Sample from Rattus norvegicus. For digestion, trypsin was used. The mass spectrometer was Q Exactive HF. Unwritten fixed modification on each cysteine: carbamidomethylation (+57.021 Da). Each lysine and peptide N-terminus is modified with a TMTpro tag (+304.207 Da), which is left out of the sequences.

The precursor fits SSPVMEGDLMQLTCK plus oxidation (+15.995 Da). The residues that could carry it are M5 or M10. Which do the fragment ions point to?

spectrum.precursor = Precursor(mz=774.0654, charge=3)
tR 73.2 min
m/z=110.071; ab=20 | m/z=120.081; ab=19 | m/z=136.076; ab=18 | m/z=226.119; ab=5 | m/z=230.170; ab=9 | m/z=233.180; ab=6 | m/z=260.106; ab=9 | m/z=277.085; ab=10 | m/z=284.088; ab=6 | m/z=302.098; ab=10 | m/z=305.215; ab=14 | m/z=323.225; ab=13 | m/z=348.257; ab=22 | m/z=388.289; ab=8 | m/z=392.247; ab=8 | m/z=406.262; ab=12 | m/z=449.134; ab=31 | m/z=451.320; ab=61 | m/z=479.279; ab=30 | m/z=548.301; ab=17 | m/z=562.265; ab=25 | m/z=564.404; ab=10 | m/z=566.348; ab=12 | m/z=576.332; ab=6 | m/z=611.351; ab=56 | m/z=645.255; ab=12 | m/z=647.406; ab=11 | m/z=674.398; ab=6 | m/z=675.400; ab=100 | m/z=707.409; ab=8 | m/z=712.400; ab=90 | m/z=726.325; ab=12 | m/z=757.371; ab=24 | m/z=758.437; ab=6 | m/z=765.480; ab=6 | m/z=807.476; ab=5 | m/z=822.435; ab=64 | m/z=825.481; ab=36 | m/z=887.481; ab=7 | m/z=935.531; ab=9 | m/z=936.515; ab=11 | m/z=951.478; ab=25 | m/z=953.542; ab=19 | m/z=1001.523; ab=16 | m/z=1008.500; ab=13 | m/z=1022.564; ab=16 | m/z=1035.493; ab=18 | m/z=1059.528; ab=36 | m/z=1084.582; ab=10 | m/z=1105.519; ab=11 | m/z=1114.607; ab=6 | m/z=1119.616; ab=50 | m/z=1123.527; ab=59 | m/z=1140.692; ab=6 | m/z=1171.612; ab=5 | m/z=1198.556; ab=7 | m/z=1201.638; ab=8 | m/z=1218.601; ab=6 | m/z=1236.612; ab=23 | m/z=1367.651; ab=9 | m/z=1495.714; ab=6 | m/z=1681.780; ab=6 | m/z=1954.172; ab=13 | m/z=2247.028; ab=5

The ion evidence from b5+ at 822.435, b6+ at 951.478 and b8+ at 1123.527 matches a modified M5 and not a modification on M10. The residue carrying it is M5: SSPVM[Oxidation]EGDLMQLTCK.

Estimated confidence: 99%
Annotated peaks: 451.320 [y1+] | 611.351 [y2+] | 712.400 [y3+] | 825.481 [y4+] | 953.542 [y5+] | 1084.582 [y6+] | 392.247 [b1+] | 479.279 [b2+] | 576.332 [b3+] | 675.400 [b4+] | 822.435 [b5+] | 951.478 [b6+] | 1008.500 [b7+] | 1123.527 [b8+] | 1236.612 [b9+] | 1367.651 [b10+] | 1495.714 [b11+] | 807.476 [y4-H2O+] | 935.531 [y5-H2O+] | 936.515 [y5-NH3+] | 758.437 [b5-CH4SO+] | 887.481 [b6-CH4SO+] | 1059.528 [b8-CH4SO+] | 1105.519 [b8-H2O+] | 1218.601 [b9-H2O+] | 647.406 [a4+] | 260.106 [int MQ] | 277.085 [int M[Oxidation]E] | 284.088 [int EGD-H2O] | 302.098 [int EGD] | 449.134 [int M[Oxidation]EGD] | 645.255 [int PVM[Oxidation]EGD] | 305.215 [cleaved tag]